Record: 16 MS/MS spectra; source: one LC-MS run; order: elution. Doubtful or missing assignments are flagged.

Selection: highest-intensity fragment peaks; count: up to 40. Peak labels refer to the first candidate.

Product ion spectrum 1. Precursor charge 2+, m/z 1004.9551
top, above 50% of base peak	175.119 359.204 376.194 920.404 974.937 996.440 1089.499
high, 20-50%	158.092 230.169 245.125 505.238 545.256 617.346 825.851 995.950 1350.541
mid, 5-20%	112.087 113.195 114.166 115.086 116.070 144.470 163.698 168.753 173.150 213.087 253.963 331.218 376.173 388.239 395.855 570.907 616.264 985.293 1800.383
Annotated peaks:
ion	m/z
y1 +R	175.119
y4 +GGS	376.194
y5 +E	505.238
y9	920.404
y13	1350.541
y16²⁺ +GSR	825.851
b8	1089.499
b8²⁺	545.256
y1-NH3	158.092
y2-NH3	245.125
y6-H2O	616.264
a1	331.218
a2	388.239
precursor-H2O²⁺	995.950
precursor-NH3²⁺	996.440
imm. R-NH3	112.087
tag ion	230.169
Leading candidate: (+229.16)-EGSRGEEDTGQEEGGSR 90%
Elemental formula: C74[13C]4H126N25[15N]O36

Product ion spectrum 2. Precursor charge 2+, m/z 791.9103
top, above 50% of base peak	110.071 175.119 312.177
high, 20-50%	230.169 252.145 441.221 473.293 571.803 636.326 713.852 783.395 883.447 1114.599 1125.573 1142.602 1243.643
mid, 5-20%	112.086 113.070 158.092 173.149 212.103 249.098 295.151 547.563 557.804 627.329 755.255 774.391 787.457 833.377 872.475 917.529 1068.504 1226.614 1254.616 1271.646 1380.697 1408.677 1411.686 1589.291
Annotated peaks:
ion	m/z
y1 +R	175.119
y2 +H	312.177
y3 +E	441.221
y8	1068.504
b7	1142.602
b7²⁺	571.803
b8 +E	1271.646
b8²⁺	636.326
y1-NH3	158.092
y2-NH3	295.151
b3-NH3	627.329
b5-NH3	883.447
b7-NH3	1125.573
b8-NH3	1254.616
a7	1114.599
a8	1243.643
precursor-NH3²⁺	783.395
imm. H	110.071
imm. R-NH3	112.086
tag ion	230.169
Leading candidate: (+229.16)-EREQQIEEHR 90%
Elemental formula: C62[13C]4H108N21[15N]O23

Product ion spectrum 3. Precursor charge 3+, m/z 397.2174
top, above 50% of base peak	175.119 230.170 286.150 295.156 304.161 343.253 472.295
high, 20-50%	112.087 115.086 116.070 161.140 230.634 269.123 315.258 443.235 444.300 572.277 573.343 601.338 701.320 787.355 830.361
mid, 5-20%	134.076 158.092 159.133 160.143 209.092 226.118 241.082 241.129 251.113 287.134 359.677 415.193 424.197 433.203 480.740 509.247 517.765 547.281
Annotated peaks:
ion	m/z
y1 +R	175.119
y2 +E	304.161
y3²⁺ +R	230.634
y4²⁺ +E	295.156
y5²⁺ +E	359.677
y6²⁺ +E	424.197
b1 +(+229.16)-L	343.253
b2 +E	472.295
b3 +E	601.338
y1-NH3	158.092
y2-H2O	286.150
y2-NH3	287.134
y3-NH3	443.235
y4-NH3	572.277
y5-NH3	701.320
y6-NH3	830.361
y6-H2O²⁺	415.193
a1	315.258
a2	444.300
a3	573.343
imm. R-NH3	112.087
tag ion	230.170
Leading candidate: (+229.16)-LEEERER 99%
Elemental formula: C46[13C]4H85N14[15N]O18

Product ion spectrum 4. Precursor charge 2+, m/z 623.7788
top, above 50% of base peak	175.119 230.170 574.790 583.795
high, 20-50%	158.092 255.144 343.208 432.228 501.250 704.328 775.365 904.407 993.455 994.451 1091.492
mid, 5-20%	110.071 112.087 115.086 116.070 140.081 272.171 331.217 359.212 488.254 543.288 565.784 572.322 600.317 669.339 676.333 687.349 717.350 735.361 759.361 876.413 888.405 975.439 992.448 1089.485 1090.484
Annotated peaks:
ion	m/z
y1 +R	175.119
b2 +(+229.16)-SD	432.228
y1-NH3	158.092
y7-H3PO4	717.350
b3-H3PO4	501.250
b4-H3PO4	600.317
b5-H3PO4	687.349
precursor-H3PO4²⁺	574.790
imm. R-NH3	112.087
tag ion	230.170
Leading candidate: (+229.16)-SDS(+79.97)VSASER 80%; (+229.16)-SDSVS(+79.97)ASER 10%
These differ only in where the modification sits.
Likely co-fragmented peptide: (+229.16)-EESEAEAPR, 2+, precursor 623.81. Ions: y2 272.171, y3 343.208, b2 488.254, y5 543.288, b4 704.328, y7 759.361, b5 775.365, y8 888.405, b6 904.407

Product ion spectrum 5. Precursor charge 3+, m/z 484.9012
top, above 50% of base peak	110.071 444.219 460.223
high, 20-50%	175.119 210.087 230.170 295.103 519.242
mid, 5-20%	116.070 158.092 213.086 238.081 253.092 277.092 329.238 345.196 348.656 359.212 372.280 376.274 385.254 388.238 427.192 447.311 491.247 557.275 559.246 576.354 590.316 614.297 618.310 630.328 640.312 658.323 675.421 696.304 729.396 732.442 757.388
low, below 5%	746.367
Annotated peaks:
ion	m/z
y1 +R	175.119
y4 +GPD	444.219
y5 +D	559.246
y6 +H	696.304
y6²⁺	348.656
b1 +(+229.16)-D	345.196
b2 +D	460.223
b3 +P	557.275
b4 +T	658.323
b5 +V	757.388
y1-NH3	158.092
y4-NH3	427.192
b4-H2O	640.312
a4	630.328
a5	729.396
internal DP	213.086
internal HD	253.092
imm. H	110.071
tag ion	230.170
Leading candidate: (+229.16)-DDPTVHDGPDR 99%
Elemental formula: C57[13C]4H94N17[15N]O23

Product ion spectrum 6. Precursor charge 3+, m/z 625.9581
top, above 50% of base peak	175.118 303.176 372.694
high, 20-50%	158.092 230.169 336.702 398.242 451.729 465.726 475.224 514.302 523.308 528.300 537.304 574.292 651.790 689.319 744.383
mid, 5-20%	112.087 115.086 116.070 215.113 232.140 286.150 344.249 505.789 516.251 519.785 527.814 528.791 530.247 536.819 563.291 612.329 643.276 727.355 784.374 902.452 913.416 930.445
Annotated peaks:
ion	m/z
y1 +R	175.118
y2 +G	232.140
y3 +A	303.176
y5 +GD	475.224
y6 +V	574.292
y7 +D	689.319
b5	744.383
b5²⁺	372.694
b7 +GE	930.445
b7²⁺	465.726
b8²⁺ +E	530.247
b10²⁺ +QD	651.790
y1-NH3	158.092
y2-NH3	215.113
y3-NH3	286.150
b4-NH3	612.329
b5-NH3	727.355
b6-NH3	784.374
b7-NH3	913.416
b10-NH3²⁺	643.276
a7	902.452
imm. R-NH3	112.087
tag ion	230.169
Leading candidate: (+229.16)-REGGDGEEQDVGDAGR 99%
Elemental formula: C70[13C]4H119N24[15N]O32

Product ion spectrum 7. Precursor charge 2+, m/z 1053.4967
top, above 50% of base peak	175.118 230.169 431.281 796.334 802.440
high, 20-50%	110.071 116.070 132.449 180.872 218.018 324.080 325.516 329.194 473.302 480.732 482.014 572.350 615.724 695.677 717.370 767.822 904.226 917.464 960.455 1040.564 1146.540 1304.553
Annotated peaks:
ion	m/z
y1 +R	175.118
y6	572.350
y8 +TE	802.440
y9 +D	917.464
y11 +ND	1146.540
b2 +(+229.16)-SR	473.302
b4 +ED	717.370
b7 +AGD	960.455
b10 +NDD	1304.553
b12²⁺ +TE	767.822
b13²⁺ +G	796.334
tag ion	230.169
Leading candidate: (+229.16)-SREDAGDNDDTEGAIGVR 90%
Elemental formula: C80[13C]4H137N26[15N]O36

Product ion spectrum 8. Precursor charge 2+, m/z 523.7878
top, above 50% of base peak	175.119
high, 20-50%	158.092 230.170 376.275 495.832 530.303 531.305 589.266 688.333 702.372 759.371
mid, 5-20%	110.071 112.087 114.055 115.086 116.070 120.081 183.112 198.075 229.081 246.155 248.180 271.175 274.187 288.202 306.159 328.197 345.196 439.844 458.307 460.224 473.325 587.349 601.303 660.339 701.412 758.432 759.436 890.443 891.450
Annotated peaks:
ion	m/z
y1 +R	175.119
y2 +I	288.202
y4 +VA	458.307
y5 +E	587.349
y6 +D	702.372
b1 +(+229.16)-D	345.196
b2 +D	460.224
b3 +E	589.266
b4 +V	688.333
b5 +A	759.371
y1-NH3	158.092
y2-NH3	271.175
a4	660.339
imm. R-NH3	112.087
tag ion	230.170
Leading candidate: (+229.16)-DDEVAIR 99%
Elemental formula: C41[13C]4H76N11[15N]O16

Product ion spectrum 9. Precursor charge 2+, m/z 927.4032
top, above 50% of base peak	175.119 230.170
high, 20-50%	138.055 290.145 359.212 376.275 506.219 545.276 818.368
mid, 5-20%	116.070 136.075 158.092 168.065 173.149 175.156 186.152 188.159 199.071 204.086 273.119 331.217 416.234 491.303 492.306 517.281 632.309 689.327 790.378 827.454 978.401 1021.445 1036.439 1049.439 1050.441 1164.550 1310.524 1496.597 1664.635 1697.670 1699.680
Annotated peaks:
ion	m/z
y1 +R	175.119
y2 +D	290.145
y4 +SE	506.219
y9	1036.439
b1 +(+229.16)-E	359.212
b2 +G	416.234
b3 +E	545.276
b4 +S	632.309
b5 +G	689.327
b6 +E	818.368
b7 +C(+57.02)	978.401
b8 +A	1049.439
y1-NH3	158.092
y2-NH3	273.119
a1	331.217
a3	517.281
a6	790.378
a8	1021.445
tag ion	230.170
b8 M+1	1050.441
Leading candidate: (+229.16)-EGESGEC(+57.02)AVAESEDR 99%
Elemental formula: C69[13C]4H117N20[15N]O33S

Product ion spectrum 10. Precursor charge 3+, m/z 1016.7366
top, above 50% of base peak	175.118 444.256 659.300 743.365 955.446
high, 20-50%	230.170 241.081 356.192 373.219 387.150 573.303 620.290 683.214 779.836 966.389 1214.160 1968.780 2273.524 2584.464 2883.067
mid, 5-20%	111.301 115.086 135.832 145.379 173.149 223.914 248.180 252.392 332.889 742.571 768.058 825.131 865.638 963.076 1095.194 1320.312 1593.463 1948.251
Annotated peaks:
ion	m/z
y1 +R	175.118
y3 +PT	373.219
y4 +A	444.256
y5 +E	573.303
b3 +(+229.16)-TC(+57.02)E	620.290
b9²⁺	659.300
y3-NH3	356.192
y7-CH4SO	743.365
y9-CH4SO	955.446
b12-H3PO4²⁺	779.836
b15-H3PO4²⁺	966.389
tag ion	230.170
Leading candidate: (+229.16)-TC(+57.02)EERPAEDGS(+79.97)DEEDPDSM(+15.99)EAPTR 90%
Elemental formula: C113[13C]4H184N32[15N]O56PS2

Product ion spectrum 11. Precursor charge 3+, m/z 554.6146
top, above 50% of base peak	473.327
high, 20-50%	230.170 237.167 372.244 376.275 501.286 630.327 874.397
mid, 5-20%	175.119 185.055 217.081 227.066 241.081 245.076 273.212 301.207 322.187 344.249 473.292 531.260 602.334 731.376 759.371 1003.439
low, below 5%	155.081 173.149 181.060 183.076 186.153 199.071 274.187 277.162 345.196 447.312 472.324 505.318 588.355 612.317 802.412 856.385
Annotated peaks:
ion	m/z
y1 +K(+229.16)	376.275
y2 +P	473.327
y2²⁺	237.167
y3 +D	588.355
b1 +(+229.16)-A	301.207
b2 +A	372.244
b3 +E	501.286
b4 +E	630.327
b5 +E	759.371
b6 +D	874.397
b7 +E	1003.439
b4-H2O	612.317
b6-H2O	856.385
a1	273.212
a2	344.249
a3	473.292
a4	602.334
a5	731.376
internal ED-CO	217.081
internal ED-H2O	227.066
internal ED	245.076
tag ion	230.170
Leading candidate: (+229.16)-AAEEEDEADPK(+229.16) 99%
Elemental formula: C64[13C]8H114N14[15N]2O28

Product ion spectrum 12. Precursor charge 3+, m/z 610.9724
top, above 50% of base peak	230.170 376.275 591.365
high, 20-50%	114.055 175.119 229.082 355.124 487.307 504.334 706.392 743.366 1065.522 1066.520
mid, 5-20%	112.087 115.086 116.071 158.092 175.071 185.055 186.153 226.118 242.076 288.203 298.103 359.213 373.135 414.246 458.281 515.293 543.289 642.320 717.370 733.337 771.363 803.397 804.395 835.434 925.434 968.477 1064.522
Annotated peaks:
ion	m/z
y1 +K(+229.16)	376.275
y2 +Q	504.334
y3 +S	591.365
y4 +D	706.392
y5 +E	835.434
b1 +(+42.01)-A	114.055
b2 +D	229.082
b4 +SG	373.135
b6 +LR	642.320
b7 +E	771.363
y2-NH3	487.307
b3-H2O	298.103
b4-H2O	355.124
a7	743.366
internal PQ	226.118
internal SGLR	414.246
imm. R-NH3	112.087
tag ion	230.170
Leading candidate: (+42.01)-ADSGLREPQEDSQK(+229.16) 99%
Elemental formula: C72[13C]4H124N21[15N]O30

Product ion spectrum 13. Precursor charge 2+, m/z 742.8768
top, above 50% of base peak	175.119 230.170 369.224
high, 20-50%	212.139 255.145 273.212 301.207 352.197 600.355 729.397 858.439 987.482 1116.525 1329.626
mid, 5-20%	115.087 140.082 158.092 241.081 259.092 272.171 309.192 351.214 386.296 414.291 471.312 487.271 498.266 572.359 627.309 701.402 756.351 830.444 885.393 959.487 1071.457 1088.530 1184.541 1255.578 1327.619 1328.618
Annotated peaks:
ion	m/z
y1 +R	175.119
y2 +P	272.171
y3 +P	369.224
y4 +E	498.266
y5 +E	627.309
y6 +E	756.351
y7 +E	885.393
y9 +GE	1071.457
y10 +L	1184.541
b1 +(+229.16)-A	301.207
b2 +L	414.291
b3 +G	471.312
b4 +E	600.355
b5 +E	729.397
b6 +E	858.439
b7 +E	987.482
b8 +E	1116.525
y1-NH3	158.092
y2-NH3	255.145
y3-H2O	351.214
y3-NH3	352.197
a1	273.212
a2	386.296
a4	572.359
a5	701.402
a6	830.444
a7	959.487
a8	1088.530
internal EE-H2O	241.081
internal EE	259.092
tag ion	230.170
Leading candidate: (+229.16)-ALGEEEEEPPR 99%
Elemental formula: C60[13C]4H102N15[15N]O24

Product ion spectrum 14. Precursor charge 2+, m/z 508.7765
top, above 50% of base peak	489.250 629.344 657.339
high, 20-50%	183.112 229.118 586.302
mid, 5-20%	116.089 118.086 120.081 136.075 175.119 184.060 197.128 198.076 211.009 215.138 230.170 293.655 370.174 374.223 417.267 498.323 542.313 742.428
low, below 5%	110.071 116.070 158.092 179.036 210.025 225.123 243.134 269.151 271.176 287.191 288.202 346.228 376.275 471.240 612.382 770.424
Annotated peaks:
ion	m/z
y1 +V	118.086
b1 +(+229.16)-G	287.191
b2 +S	374.223
b3 +D	489.250
b4 +P	586.302
b5 +A	657.339
b6 +I	770.424
y2-H2O	229.118
b3-H2O	471.240
a2	346.228
a5	629.344
a6	742.428
internal IE-CO	215.138
internal IE-H2O	225.123
internal IE	243.134
tag ion	230.170
Leading candidate: (+229.16)-GSDPAIEV 99%
Elemental formula: C41[13C]4H74N9[15N]O16

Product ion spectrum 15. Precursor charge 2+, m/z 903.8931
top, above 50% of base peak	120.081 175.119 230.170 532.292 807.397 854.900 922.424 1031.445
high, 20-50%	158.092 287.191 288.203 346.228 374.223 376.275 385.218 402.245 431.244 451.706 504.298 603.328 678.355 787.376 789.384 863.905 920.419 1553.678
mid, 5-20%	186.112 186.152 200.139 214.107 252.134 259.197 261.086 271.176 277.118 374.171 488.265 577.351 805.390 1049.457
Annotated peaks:
ion	m/z
y1 +R	175.119
y2 +L	288.203
y3 +N	402.245
y5 +FE	678.355
y6 +E	807.397
y7 +D	922.424
b1 +(+229.16)-G	287.191
b2 +S	374.223
b3 +G	431.244
b4 +T	532.292
b5 +A	603.328
y1-NH3	158.092
y2-NH3	271.176
y3-NH3	385.218
y6-H2O	789.384
b7-H3PO4	787.376
b9-H3PO4	1031.445
a1	259.197
a2	346.228
a4	504.298
precursor-H3PO4²⁺	854.900
internal EF	277.118
imm. F	120.081
tag ion	230.170
Leading candidate: (+229.16)-GSGTAS(+79.97)DDEFENLR 99%
Elemental formula: C68[13C]4H113N19[15N]O32P

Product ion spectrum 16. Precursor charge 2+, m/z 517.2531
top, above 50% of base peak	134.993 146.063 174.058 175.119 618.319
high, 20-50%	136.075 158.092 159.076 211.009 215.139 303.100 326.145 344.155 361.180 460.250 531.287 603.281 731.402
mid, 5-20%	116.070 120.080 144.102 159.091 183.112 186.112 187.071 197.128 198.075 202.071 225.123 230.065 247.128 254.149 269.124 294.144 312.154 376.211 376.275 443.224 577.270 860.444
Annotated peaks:
ion	m/z
y1 +R	175.119
y3 +GE	361.180
y4 +V	460.250
y5 +A	531.287
y6 +S	618.319
y7 +L	731.402
y8 +E	860.444
b1 +(+42.01)-M	174.058
b2 +E	303.100
y1-NH3	158.092
y3-NH3	344.155
y4-NH3	443.224
a1	146.063
internal SA	159.076
internal GE	187.071
Leading candidate: (+42.01)-MELSAVGER 99%
Elemental formula: C42H72N12O16S

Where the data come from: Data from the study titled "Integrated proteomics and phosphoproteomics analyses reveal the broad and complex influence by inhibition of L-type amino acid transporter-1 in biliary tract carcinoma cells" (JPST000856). Organism of origin: Homo sapiens. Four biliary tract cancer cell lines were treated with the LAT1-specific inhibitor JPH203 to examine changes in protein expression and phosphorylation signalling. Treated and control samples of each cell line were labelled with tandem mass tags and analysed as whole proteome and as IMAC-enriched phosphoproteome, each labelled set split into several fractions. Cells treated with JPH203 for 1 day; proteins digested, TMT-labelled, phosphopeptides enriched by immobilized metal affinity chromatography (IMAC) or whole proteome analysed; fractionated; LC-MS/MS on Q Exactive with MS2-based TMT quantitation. Conditions of this sample: strain: KKU-055; material: biliary tract cancer cells; extract: whole proteome. Enzymatic digestion was performed using trypsin. Note that the instrument was Q Exactive.